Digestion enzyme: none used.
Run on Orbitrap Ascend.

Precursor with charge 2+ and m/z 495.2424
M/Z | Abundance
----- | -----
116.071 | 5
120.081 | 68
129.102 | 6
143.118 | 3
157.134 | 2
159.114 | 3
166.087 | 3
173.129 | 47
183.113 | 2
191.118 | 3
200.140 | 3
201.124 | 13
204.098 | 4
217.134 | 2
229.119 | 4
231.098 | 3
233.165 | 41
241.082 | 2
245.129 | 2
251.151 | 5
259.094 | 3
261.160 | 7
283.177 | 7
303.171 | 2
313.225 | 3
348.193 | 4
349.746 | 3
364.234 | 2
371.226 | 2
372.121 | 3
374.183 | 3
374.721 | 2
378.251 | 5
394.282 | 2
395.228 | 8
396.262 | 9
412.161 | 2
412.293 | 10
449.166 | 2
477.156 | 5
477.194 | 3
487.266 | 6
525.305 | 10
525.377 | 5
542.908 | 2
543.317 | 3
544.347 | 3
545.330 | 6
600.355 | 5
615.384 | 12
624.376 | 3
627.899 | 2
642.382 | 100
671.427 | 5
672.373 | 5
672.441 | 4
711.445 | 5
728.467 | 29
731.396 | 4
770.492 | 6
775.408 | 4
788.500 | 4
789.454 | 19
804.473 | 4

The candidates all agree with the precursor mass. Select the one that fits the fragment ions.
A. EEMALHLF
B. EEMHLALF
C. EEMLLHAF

(C)
Ion types: b and y; matched: 4 for A, 4 for B and 6 for C.

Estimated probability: 99%
Annotation:
m/z 166.09: y1
m/z 374.18: y3
m/z 487.27: y4
m/z 600.36: y5
m/z 731.40: y6
m/z 259.09: b2
m/z 241.08: b2-H2O
m/z 372.12: b3-H2O
m/z 231.10: a2
m/z 120.08: imm F